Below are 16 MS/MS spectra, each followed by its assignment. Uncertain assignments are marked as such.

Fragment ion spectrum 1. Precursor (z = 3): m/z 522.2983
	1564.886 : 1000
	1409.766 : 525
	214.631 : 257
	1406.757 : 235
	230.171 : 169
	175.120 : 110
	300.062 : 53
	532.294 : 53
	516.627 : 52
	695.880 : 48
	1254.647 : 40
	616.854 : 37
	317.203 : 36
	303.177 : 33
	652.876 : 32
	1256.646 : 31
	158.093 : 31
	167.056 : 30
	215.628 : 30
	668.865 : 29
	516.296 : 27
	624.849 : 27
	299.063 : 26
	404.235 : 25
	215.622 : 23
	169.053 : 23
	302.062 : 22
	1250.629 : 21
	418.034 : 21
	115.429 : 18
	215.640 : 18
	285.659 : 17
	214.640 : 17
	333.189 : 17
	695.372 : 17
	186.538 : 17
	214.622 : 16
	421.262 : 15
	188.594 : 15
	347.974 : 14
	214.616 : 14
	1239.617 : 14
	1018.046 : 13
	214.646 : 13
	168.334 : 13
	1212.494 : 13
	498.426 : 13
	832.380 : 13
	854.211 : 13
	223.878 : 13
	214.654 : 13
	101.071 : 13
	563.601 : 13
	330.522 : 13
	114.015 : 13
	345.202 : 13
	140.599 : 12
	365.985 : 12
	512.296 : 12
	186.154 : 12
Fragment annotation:
175.120	y1 +R
333.189	y3 +AS
345.202	y7^3
624.849	y9^2 +SQ
317.203	b1 +(+229.16)-S
404.235	b2 +S
532.294	b3 +Q
616.854	b7^2
158.093	y1-NH3
516.296	precursor-H2O^3
516.627	precursor-NH3^3
1564.886	precursor
101.071	immonium Q
230.171	whole tag
Proposed peptides:
1. (+229.16)-SSQTQNK(+229.16)ASR [highly likely, 90%]

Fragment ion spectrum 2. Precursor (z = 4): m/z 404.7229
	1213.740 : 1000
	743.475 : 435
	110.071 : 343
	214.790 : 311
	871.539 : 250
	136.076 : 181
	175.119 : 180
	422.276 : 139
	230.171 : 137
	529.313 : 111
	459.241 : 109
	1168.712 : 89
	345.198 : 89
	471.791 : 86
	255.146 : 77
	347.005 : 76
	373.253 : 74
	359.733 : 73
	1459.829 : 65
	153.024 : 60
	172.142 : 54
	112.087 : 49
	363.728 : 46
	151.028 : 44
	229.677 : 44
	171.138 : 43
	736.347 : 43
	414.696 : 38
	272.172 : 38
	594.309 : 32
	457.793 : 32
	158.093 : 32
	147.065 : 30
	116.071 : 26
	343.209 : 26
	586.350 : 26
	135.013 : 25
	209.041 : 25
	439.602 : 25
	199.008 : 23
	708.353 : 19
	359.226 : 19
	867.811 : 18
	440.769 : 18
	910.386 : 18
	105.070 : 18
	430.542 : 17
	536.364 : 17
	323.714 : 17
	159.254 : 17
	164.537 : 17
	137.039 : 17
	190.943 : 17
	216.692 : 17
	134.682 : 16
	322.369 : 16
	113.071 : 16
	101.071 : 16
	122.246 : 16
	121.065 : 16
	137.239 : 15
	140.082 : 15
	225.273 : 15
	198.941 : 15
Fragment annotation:
175.119	y1 +R
323.714	y3^2 +NK(+229.16)
743.475	y4 +P
440.769	y5^2 +H
345.198	b1 +(+229.16)-D
459.241	b2 +N
736.347	b4 +YN
158.093	y1-NH3
363.728	y4-NH3^2
594.309	a3
708.353	a4
110.071	immonium H
112.087	immonium R-NH3
136.076	immonium Y
230.171	whole tag
Proposed peptides:
1. (+229.16)-DNYNHPNK(+229.16)R [almost certain, 99%]
Protein match: Chromodomain-helicase-DNA-binding protein 2 (CHD2, O14647)
Protein's organism: Homo sapiens

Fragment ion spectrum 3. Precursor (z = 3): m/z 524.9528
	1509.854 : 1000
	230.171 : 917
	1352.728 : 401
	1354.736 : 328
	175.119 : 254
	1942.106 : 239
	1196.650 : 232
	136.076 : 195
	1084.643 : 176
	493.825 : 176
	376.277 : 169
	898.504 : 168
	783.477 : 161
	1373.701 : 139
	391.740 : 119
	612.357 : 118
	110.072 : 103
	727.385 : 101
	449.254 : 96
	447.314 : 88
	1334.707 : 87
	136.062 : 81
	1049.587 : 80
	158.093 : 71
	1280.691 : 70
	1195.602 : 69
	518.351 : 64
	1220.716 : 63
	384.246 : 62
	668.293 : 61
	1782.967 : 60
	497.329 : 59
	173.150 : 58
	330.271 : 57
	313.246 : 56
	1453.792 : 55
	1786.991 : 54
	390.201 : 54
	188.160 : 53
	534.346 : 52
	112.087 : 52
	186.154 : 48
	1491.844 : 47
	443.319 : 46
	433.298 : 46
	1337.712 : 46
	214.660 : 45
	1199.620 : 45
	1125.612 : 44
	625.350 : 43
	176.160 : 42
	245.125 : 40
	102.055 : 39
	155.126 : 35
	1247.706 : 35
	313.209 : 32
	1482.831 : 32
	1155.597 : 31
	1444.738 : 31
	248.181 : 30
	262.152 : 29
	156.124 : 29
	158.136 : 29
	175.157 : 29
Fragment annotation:
175.119	y1 +R
262.152	y2 +S
391.740	y4^2 +K(+229.16)Y
449.254	y5^2 +D
1125.612	y7 +ID
1196.650	y8 +A
158.093	y1-NH3
245.125	y2-NH3
384.246	b2-CH4SO
497.329	b3-CH4SO
612.357	b4-CH4SO
727.385	b5-CH4SO
1084.643	b6-CH4SO
1247.706	b7-CH4SO
112.087	immonium R-NH3
136.076	immonium Y
230.171	whole tag
Proposed peptides:
1. (+229.16)-M(+15.99)AIDDK(+229.16)YSR [highly likely, 90%]
Protein match: U4/U6.U5 tri-snRNP-associated protein 1 (SART1, O43290)
Protein's organism: Homo sapiens

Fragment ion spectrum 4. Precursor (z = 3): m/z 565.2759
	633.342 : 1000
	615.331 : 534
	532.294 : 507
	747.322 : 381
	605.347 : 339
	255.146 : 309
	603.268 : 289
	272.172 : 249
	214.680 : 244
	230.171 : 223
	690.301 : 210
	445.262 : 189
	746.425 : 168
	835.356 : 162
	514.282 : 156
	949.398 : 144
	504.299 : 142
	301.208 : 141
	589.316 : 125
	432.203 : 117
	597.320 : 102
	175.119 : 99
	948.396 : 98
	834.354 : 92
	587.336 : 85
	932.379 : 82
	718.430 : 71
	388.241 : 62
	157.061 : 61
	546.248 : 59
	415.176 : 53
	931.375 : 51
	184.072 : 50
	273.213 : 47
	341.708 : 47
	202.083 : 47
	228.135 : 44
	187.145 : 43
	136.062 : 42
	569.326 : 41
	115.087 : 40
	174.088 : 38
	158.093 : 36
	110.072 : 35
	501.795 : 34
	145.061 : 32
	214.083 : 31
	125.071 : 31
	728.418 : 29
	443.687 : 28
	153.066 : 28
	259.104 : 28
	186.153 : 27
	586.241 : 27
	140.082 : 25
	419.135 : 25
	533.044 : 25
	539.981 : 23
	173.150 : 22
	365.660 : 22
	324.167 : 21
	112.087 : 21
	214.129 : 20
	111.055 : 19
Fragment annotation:
175.119	y1 +R
272.172	y2 +P
432.203	y3 +C(+57.02)
546.248	y4 +N
603.268	y5 +G
690.301	y6 +S
747.322	y7 +G
834.354	y8 +S
948.396	y9 +N
301.208	b1 +(+229.16)-A
388.241	b2 +S
445.262	b3 +G
532.294	b4 +S
633.342	b5 +T
746.425	b6 +L
158.093	y1-NH3
255.146	y2-NH3
415.176	y3-NH3
586.241	y5-NH3
931.375	y9-NH3
514.282	b4-H2O
615.331	b5-H2O
728.418	b6-H2O
273.213	a1
504.299	a4
605.347	a5
718.430	a6
145.061	internal SG
174.088	internal NS-CO
184.072	internal NS-H2O
202.083	internal NS
228.135	internal LN
259.104	internal NSG
419.135	internal SGNC(+57.02)
112.087	immonium R-NH3
230.171	whole tag
Proposed peptides:
1. (+229.16)-ASGSTLNSGSGNC(+57.02)PR [almost certain, 99%]
Protein match: DDB1- and CUL4-associated factor 5 (DCAF5, Q96JK2)
Protein's organism: Homo sapiens

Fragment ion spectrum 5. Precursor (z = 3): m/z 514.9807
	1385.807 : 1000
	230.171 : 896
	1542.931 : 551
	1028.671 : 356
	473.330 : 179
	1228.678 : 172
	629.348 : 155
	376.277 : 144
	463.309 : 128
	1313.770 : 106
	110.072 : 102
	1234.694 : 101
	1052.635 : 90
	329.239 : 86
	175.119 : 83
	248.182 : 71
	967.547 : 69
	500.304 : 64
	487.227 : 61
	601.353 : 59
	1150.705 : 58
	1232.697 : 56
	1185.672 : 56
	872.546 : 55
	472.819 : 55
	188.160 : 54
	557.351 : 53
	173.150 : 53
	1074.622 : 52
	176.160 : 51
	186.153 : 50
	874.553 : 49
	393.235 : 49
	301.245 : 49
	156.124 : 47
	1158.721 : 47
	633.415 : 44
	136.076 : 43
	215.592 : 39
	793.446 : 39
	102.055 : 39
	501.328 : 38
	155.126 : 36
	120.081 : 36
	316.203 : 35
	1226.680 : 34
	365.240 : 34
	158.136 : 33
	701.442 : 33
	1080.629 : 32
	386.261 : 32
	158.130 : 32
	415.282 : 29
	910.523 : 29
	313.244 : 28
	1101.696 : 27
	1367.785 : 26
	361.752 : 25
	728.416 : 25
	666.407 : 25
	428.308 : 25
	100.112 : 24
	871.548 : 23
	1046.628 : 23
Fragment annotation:
376.277	y1 +K(+229.16)
463.309	y2 +S
633.415	y4 +GI
793.446	y5 +C(+57.02)
1150.705	y6 +K(+229.16)
393.235	b1 +(+229.16)-Y
910.523	b3 +K(+229.16)C(+57.02)
967.547	b4 +G
1080.629	b5 +I
365.240	a1
1052.635	a5
1542.931	precursor
136.076	immonium Y
230.171	whole tag
Proposed peptides:
1. (+229.16)-YK(+229.16)C(+57.02)GISK(+229.16) [highly likely, 90%]
Protein match: Protein FAM3C (FAM3C, Q92520)
Protein's organism: Homo sapiens

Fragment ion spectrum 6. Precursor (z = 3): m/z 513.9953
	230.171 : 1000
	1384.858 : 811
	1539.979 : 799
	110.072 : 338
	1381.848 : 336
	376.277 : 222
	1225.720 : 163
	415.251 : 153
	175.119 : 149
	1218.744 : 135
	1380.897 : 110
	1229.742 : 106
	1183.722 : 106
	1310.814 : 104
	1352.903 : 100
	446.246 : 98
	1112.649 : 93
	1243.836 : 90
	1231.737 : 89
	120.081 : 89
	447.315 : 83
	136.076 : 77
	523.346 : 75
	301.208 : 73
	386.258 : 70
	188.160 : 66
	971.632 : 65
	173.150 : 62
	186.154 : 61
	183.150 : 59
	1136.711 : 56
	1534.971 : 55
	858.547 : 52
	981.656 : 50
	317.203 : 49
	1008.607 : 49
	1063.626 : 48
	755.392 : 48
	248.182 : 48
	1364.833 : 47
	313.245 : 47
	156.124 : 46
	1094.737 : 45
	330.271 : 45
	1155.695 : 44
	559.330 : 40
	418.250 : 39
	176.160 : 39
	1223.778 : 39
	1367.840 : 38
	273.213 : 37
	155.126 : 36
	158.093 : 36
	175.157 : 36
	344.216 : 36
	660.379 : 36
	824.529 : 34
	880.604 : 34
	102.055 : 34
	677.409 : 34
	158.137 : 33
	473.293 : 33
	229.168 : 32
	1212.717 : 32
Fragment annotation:
376.277	y1 +K(+229.16)
523.346	y2 +F
880.604	y3 +K(+229.16)
981.656	y4 +T
1094.737	y5 +L
1223.778	y6 +E
317.203	b1 +(+229.16)-S
446.246	b2 +E
559.330	b3 +L
660.379	b4 +T
418.250	a2
1539.979	precursor
102.055	immonium E
120.081	immonium F
230.171	whole tag
Proposed peptides:
1. (+229.16)-SELTK(+229.16)FK(+229.16) [highly likely, 90%]
Protein match: Septin-6 (SEPTIN6, Q14141)
Protein's organism: Homo sapiens

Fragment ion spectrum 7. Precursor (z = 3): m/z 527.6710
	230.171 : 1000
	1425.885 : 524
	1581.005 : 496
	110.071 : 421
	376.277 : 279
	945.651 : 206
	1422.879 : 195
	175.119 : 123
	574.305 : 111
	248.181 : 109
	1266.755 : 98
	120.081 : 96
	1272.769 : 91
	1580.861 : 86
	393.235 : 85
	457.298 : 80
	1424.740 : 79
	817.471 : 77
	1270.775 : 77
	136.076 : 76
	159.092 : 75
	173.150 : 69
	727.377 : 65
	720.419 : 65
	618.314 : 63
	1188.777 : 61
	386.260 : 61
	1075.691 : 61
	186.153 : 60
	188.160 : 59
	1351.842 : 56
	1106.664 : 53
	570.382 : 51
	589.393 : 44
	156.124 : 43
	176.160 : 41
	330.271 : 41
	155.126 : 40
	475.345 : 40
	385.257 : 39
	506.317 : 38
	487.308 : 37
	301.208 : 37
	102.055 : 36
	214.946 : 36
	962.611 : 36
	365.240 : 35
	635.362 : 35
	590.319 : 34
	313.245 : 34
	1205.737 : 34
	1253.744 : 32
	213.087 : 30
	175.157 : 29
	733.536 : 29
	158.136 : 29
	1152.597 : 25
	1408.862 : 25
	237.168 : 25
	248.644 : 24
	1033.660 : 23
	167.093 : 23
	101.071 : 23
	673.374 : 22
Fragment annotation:
376.277	y1 +K(+229.16)
475.345	y2 +V
589.393	y3 +N
1075.691	y5 +EK(+229.16)
1188.777	y6 +L
393.235	b1 +(+229.16)-Y
506.317	b2 +L
635.362	b3 +E
1106.664	b5 +K(+229.16)N
1205.737	b6 +V
365.240	a1
1581.005	precursor
102.055	immonium E
136.076	immonium Y
230.171	whole tag
Proposed peptides:
1. (+229.16)-YLEK(+229.16)NVK(+229.16) [highly likely, 90%]
Protein match: Trimethylguanosine synthase (TGS1, Q96RS0)
Protein's organism: Homo sapiens

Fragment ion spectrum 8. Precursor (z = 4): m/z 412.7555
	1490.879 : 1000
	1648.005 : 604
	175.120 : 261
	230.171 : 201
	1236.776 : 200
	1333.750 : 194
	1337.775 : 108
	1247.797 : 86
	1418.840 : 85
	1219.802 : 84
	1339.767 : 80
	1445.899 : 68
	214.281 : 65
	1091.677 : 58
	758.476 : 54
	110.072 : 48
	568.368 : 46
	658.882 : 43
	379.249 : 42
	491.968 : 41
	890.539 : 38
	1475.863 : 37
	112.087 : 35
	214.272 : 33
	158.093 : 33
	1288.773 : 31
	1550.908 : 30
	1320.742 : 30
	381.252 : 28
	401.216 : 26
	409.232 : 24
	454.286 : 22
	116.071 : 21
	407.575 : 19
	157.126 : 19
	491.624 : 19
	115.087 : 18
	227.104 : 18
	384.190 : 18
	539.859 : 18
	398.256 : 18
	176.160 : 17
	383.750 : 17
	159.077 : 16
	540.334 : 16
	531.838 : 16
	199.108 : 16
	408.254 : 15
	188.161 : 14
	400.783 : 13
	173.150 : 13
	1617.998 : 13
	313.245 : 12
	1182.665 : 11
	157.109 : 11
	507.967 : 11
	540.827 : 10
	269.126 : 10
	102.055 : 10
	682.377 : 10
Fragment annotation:
175.120	y1 +R
401.216	y3 +PE
758.476	y4 +K(+229.16)
381.252	b3^2 +(+229.16)-SSK(+229.16)
890.539	b4 +E
1247.797	b5 +K(+229.16)
491.968	b7^3 +PE
157.109	y1-H2O
158.093	y1-NH3
384.190	y3-NH3
1219.802	a5
408.254	precursor-H2O^4
1648.005	precursor
102.055	immonium E
112.087	immonium R-NH3
230.171	whole tag
Proposed peptides:
1. (+229.16)-SSK(+229.16)EK(+229.16)PER [highly likely, 90%]
Protein match: Biorientation of chromosomes in cell division protein 1-like 1 (BOD1L1, Q8NFC6)
Protein's organism: Homo sapiens

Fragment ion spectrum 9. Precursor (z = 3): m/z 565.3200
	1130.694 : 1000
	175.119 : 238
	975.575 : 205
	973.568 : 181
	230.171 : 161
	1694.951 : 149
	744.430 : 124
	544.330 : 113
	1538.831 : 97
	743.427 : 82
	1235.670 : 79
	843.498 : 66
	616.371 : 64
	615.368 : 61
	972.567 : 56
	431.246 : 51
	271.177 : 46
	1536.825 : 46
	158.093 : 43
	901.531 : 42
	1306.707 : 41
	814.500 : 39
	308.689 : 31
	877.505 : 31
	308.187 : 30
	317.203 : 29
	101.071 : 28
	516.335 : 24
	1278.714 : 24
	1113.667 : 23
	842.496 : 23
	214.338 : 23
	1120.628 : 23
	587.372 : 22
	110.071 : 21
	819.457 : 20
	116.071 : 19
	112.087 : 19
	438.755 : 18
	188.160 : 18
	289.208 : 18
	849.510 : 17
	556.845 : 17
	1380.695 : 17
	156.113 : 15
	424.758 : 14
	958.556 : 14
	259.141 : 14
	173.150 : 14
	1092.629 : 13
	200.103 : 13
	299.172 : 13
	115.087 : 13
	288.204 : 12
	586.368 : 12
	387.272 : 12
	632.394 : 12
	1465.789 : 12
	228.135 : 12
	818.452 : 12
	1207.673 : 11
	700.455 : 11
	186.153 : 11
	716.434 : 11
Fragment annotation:
175.119	y1 +R
818.452	y7
438.755	b3^2 +(+229.16)-C(+57.02)K(+229.16)E
973.568	b4 +P
1120.628	b5 +F
158.093	y1-NH3
259.141	y2-NH3
1092.629	a5
112.087	immonium R-NH3
230.171	whole tag
Proposed peptides:
1. (+229.16)-C(+57.02)K(+229.16)EPFNALTR [highly likely, 90%]
Protein match: FYVE, RhoGEF and PH domain-containing protein 4 (FGD4, Q96M96)
Protein's organism: Homo sapiens

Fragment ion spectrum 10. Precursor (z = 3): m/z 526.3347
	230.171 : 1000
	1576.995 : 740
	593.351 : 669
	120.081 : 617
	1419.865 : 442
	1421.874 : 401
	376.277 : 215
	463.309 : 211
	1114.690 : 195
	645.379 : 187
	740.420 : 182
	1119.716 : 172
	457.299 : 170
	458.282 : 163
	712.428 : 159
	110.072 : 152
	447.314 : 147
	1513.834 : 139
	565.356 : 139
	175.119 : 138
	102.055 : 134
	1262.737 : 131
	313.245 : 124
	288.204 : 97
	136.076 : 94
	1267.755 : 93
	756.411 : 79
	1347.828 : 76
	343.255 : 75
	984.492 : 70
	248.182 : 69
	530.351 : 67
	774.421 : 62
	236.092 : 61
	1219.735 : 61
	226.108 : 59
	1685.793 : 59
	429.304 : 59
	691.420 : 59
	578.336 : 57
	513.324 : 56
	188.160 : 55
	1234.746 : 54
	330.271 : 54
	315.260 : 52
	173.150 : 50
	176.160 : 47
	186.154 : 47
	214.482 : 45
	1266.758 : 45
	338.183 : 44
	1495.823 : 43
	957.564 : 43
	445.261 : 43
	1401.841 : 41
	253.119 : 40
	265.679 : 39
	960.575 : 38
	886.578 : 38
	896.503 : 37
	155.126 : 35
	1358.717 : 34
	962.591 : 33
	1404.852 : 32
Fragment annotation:
376.277	y1 +K(+229.16)
463.309	y2 +S
578.336	y3 +D
691.420	y4 +I
1119.716	y6 +AK(+229.16)
1234.746	y7 +D
343.255	b1 +(+229.16)-L
458.282	b2 +D
886.578	b4 +AK(+229.16)
1114.690	b6 +ID
315.260	a1
1576.995	precursor
230.171	whole tag
Proposed peptides:
1. (+229.16)-LDAK(+229.16)IDSK(+229.16) [highly likely, 90%]
Protein match: Eukaryotic translation initiation factor 3 subunit E (EIF3E, P60228)
Protein's organism: Homo sapiens

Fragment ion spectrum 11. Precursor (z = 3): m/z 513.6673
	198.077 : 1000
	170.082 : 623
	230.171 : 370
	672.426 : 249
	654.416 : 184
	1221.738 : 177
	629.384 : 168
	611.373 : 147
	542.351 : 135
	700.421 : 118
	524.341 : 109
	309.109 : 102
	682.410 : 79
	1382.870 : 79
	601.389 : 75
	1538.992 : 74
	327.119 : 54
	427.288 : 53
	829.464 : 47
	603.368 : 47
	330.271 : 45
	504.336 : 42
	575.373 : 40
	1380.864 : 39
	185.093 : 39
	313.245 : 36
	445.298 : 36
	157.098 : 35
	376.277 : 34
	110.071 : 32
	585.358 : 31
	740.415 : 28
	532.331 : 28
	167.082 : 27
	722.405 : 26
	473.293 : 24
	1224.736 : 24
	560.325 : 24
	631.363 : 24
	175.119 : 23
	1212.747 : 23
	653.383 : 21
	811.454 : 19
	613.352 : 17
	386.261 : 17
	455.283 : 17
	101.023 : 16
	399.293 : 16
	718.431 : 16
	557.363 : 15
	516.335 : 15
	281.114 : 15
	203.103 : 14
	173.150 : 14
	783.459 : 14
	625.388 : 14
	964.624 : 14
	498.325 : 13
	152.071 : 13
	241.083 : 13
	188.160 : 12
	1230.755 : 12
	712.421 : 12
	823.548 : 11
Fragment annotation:
376.277	y1 +K(+229.16)
504.336	y2 +Q
575.373	y3 +A
964.624	b4
557.363	y3-H2O
823.548	a3
1538.992	precursor
230.171	whole tag
Proposed peptides:
1. (+229.16)-YK(+229.16)TLAQK(+229.16) [highly likely, 90%]
Protein match: CCAAT/enhancer-binding protein zeta (CEBPZ, Q03701)
Protein's organism: Homo sapiens

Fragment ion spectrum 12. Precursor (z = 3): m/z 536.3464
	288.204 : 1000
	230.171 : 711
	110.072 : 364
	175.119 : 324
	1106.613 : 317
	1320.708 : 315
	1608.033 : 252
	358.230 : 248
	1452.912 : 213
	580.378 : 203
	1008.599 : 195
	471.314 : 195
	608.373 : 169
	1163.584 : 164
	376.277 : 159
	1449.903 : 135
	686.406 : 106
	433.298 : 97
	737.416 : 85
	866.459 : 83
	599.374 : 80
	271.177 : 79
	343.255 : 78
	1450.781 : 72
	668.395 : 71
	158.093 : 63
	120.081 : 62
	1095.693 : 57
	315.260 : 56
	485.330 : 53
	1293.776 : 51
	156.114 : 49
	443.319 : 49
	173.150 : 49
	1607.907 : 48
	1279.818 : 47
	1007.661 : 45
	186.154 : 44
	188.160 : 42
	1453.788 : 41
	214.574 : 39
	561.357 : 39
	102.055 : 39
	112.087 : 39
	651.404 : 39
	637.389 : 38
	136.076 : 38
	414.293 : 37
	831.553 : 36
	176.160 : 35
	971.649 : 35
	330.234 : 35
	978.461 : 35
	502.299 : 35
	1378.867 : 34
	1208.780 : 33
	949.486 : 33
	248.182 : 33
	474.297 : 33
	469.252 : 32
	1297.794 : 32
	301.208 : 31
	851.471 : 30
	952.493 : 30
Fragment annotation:
376.277	y1 +K(+229.16)
637.389	y3 +NF
120.081	immonium F
230.171	whole tag
Proposed peptides:
1. (+229.16)-NGIK(+229.16)VNFK(+229.16) [about even, 50%]
2. another sequence or form [about even, 50%]

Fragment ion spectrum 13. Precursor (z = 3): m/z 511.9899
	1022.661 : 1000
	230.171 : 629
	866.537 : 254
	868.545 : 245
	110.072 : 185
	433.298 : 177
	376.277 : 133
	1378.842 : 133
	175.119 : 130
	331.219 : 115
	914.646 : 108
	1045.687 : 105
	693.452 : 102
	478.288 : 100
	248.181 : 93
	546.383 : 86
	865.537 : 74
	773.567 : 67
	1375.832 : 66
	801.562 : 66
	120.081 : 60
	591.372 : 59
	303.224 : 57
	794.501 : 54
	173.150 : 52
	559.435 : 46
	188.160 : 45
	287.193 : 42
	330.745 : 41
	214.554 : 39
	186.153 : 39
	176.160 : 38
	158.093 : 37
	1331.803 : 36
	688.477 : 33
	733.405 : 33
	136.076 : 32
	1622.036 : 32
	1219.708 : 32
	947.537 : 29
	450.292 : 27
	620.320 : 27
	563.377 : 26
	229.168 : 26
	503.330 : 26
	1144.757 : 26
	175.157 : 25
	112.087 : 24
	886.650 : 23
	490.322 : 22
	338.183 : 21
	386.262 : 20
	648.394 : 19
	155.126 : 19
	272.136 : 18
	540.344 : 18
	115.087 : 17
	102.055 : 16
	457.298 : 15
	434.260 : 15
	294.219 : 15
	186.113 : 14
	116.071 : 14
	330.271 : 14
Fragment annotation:
175.119	y1 +R
620.320	y5
733.405	y6 +L
947.537	y8 +TI
294.219	b1^2 +(+229.16)-K(+229.16)
688.477	b2 +T
801.562	b3 +I
914.646	b4 +L
1045.687	b5 +M
1144.757	b6 +V
158.093	y1-NH3
272.136	y2-NH3
559.435	a1
773.567	a3
886.650	a4
112.087	immonium R-NH3
230.171	whole tag
Proposed peptides:
1. (+229.16)-K(+229.16)TILMVTNR [highly likely, 90%]
Protein match: Intermembrane lipid transfer protein VPS13C (VPS13C, Q709C8)
Protein's organism: Homo sapiens

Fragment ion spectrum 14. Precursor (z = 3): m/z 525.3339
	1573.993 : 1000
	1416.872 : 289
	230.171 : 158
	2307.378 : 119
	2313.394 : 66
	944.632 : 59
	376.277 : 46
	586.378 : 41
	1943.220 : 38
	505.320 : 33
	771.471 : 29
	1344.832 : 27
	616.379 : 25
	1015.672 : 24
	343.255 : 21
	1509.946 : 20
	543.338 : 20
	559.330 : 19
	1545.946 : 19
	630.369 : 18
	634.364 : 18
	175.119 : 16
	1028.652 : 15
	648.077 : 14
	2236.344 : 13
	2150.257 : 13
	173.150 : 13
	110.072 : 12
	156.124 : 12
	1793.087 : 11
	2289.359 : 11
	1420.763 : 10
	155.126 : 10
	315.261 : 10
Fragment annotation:
376.277	y1 +K(+229.16)
944.632	y5
1015.672	y6 +A
616.379	y8^2 +SE
343.255	b1 +(+229.16)-L
559.330	b3 +SE
630.369	b4 +A
315.261	a1
1573.993	precursor
230.171	whole tag
Proposed peptides:
1. (+229.16)-LSEAPGGK(+229.16)K(+229.16) [highly likely, 90%]
Protein match: Genetic suppressor element 1 (GSE1, Q14687)
Protein's organism: Homo sapiens

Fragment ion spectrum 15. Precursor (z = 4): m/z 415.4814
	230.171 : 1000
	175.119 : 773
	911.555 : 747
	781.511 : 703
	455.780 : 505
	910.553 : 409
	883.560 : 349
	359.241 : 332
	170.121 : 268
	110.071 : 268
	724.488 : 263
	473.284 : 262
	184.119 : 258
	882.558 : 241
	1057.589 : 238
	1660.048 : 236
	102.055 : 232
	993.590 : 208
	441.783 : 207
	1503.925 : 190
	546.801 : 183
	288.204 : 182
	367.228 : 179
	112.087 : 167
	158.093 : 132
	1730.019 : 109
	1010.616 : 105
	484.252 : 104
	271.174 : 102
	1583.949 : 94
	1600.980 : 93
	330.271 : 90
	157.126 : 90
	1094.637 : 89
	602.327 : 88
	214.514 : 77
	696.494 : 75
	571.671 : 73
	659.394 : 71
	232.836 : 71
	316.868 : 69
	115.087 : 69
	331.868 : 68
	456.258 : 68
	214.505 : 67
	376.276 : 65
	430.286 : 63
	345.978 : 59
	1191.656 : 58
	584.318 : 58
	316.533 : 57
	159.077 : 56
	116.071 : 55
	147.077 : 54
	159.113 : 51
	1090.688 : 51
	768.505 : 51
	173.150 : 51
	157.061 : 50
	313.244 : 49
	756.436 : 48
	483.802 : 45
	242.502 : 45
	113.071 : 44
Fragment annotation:
175.119	y1 +R
288.204	y2 +L
359.241	y3 +A
473.284	y4 +N
602.327	y5 +E
367.228	b1 +(+229.16)-H
184.119	b1^2
724.488	b2 +K(+229.16)
781.511	b3 +G
910.553	b4 +E
455.780	b4^2
1057.589	b5 +M(+15.99)
158.093	y1-NH3
271.174	y2-NH3
456.258	y4-NH3
584.318	y5-H2O
993.590	b5-CH4SO
696.494	a2
882.558	a4
102.055	immonium E
110.071	immonium H
112.087	immonium R-NH3
230.171	whole tag
Proposed peptides:
1. (+229.16)-HK(+229.16)GEM(+15.99)ENALR [almost certain, 99%]
Protein match: A-kinase anchor protein 9 (AKAP9, Q99996)
Protein's organism: Homo sapiens

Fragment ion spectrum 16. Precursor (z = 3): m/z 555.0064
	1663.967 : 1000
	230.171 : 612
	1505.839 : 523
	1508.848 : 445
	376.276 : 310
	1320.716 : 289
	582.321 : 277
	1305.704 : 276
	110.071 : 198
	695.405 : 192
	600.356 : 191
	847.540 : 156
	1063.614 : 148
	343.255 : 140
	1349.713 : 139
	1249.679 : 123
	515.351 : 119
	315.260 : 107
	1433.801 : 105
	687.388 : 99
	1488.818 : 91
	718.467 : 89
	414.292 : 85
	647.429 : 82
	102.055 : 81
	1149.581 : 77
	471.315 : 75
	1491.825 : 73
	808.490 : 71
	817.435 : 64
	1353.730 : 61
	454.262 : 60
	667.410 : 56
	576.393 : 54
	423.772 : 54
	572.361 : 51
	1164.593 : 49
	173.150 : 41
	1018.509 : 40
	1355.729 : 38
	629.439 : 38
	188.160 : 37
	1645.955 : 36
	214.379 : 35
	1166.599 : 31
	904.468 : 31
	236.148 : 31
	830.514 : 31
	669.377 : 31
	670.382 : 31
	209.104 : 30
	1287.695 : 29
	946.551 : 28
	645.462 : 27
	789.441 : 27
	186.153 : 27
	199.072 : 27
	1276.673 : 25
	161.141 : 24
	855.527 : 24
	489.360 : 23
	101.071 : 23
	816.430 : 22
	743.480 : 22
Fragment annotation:
376.276	y1 +K(+229.16)
489.360	y2 +L
576.393	y3 +S
647.429	y4 +A
718.467	y5 +A
855.527	y6 +H
454.262	b2 +(+229.16)-SH
582.321	b3 +Q
695.405	b4 +L
808.490	b5 +I
667.410	a4
101.071	immonium Q
110.071	immonium H
230.171	whole tag
Proposed peptides:
1. (+229.16)-SHQLIHAASLK(+229.16) [almost certain, 99%]
Protein match: Zinc finger CCCH-type antiviral protein 1-like (ZC3HAV1L, Q96H79)
Protein's organism: Homo sapiens

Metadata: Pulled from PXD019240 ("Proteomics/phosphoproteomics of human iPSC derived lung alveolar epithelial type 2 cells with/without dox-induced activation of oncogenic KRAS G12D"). Organism(s): Homo sapiens. The digesting enzyme was trypsin. Instrument = Q Exactive HF-X. Where isotope peaks gave a fragment's charge, it was converted to its singly charged m/z.